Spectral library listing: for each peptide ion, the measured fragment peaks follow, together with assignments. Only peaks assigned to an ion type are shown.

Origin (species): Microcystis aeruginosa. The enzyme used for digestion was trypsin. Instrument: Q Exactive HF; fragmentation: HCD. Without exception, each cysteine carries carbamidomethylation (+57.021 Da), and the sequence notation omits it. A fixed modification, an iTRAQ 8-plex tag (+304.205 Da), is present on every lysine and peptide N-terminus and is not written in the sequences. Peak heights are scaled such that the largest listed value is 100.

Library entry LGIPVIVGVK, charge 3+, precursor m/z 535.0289
> 129.102 11 <int VG-28>
> 157.097 5 <int VG>
> 169.133 19 <int PV-28>
> 185.165 12 <int VI-28>
> 197.128 21 <int PV>
> 213.159 5 <int VI>
> 305.209 25 <cleaved tag>
> 310.212 6 <int IPV>
> 390.299 11 <a1>
> 418.294 100 <b1>
> 451.315 92 <y1>
> 475.315 57 <b2>
> 550.383 34 <y2>
> 560.403 18 <a3>
> 588.398 89 <b3>
> 607.405 36 <y3>
> 685.451 17 <b4>
> 706.472 12 <y4>
> 756.523 6 <a5>
> 784.518 39 <b5>
> 897.604 10 <b6>
Reliability: 99%

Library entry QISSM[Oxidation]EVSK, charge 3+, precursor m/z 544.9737
> 102.055 12 <immonium E>
> 183.113 8 <int IS-18>
> 201.124 6 <int IS>
> 217.064 4 <int SM[Oxidation]-18>
> 235.075 9 <int SM[Oxidation]>
> 249.090 3 <int M[Oxidation]E-28>
> 259.074 7 <int M[Oxidation]E-18>
> 277.085 15 <int M[Oxidation]E>
> 305.209 13 <cleaved tag>
> 364.118 7 <int SM[Oxidation]E>
> 405.273 9 <a1>
> 433.269 100 <b1>
> 451.147 3 <int SSM[Oxidation]E>
> 451.316 30 <y1>
> 518.358 8 <a2>
> 538.348 80 <y2>
> 615.374 10 <b3-18>
> 633.385 17 <b3>
> 637.414 12 <y3>
> 702.406 18 <b4-18>
> 720.417 11 <b4>
> 766.460 5 <y4>
> 803.452 4 <b5-64>
> 867.452 6 <b5>
> 932.494 7 <b6-64>
> 996.494 11 <b6>
Reliability: 99%

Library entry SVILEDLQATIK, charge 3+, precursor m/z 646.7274
> 101.071 13 <immonium Q>
> 102.055 10 <immonium E>
> 187.144 7 <int TI-28>
> 200.103 4 <int QA>
> 201.123 14 <int DL-28>
> 215.139 4 <int TI>
> 217.082 4 <int ED-28>
> 227.066 6 <int ED-18>
> 229.118 7 <int DL>
> 242.149 6 <int LQ>
> 243.134 11 <int LE>
> 245.077 7 <int ED>
> 305.209 13 <cleaved tag>
> 358.161 20 <int LED>
> 392.241 19 <b1>
> 423.766 7 <y5-18^2+>
> 451.315 100 <y1>
> 463.315 6 <a2>
> 473.300 10 <b2-18>
> 491.310 44 <b2>
> 564.399 32 <y2>
> 576.400 5 <a3>
> 604.394 71 <b3>
> 665.448 19 <y3>
> 717.478 26 <b4>
> 736.480 16 <y4>
> 846.523 12 <b5>
> 961.547 66 <b6>
> 1074.627 7 <b7>
Reliability: 99%

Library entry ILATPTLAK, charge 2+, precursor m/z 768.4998
> 294.180 5 <int PTL-18>
> 305.208 38 <cleaved tag>
> 312.191 4 <int PTL>
> 390.298 17 <a1>
> 418.293 100 <b1>
> 451.315 41 <y1>
> 503.380 6 <a2>
> 522.352 19 <y2>
> 531.377 34 <b2>
> 574.418 4 <a3>
> 602.414 31 <b3>
> 635.435 8 <y3>
> 685.449 13 <b4-18>
> 703.462 17 <b4>
> 833.534 31 <y5>
> 901.556 4 <b6>
> 934.584 7 <y6>
> 1005.619 8 <y7>
> 1118.700 10 <y8>
Reliability: 99%

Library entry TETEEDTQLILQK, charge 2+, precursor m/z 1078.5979
> 101.071 11 <immonium Q>
> 406.255 28 <b1>
> 451.315 100 <y1>
> 517.292 13 <b2-18>
> 535.298 45 <b2>
> 561.363 12 <y2-18>
> 562.348 25 <y2-17>
> 579.371 27 <y2>
> 636.349 16 <b3>
> 692.457 49 <y3>
> 765.391 26 <b4>
> 805.543 15 <y4>
> 894.437 18 <b5>
> 918.631 7 <y5>
> 1009.455 33 <b6>
> 1070.092 16 <p-17^2+>
> 1110.524 7 <b7>
> 1147.726 14 <y7>
> 1220.552 14 <b8-18>
> 1238.569 43 <b8>
> 1351.649 40 <b9>
> 1464.741 24 <b10>
Reliability: 99%

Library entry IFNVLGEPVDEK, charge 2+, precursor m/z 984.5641
> 262.117 5 <int FN>
> 305.209 38 <cleaved tag>
> 361.187 6 <int FNV>
> 390.298 23 <a1>
> 418.293 100 <b1>
> 441.196 5 <int EPVD>
> 451.315 30 <y1>
> 537.366 7 <a2>
> 562.354 10 <y2-18>
> 565.361 24 <b2>
> 580.357 38 <y2>
> 651.409 2 <a3>
> 679.404 69 <b3>
> 695.385 13 <y3>
> 750.477 19 <a4>
> 778.473 41 <b4>
> 891.514 47 <y5>
> 948.583 12 <b6>
> 1077.607 34 <b7>
> 1190.641 10 <y8>
> 1403.750 2 <y10>
> 1550.799 6 <y11>
Reliability: 99%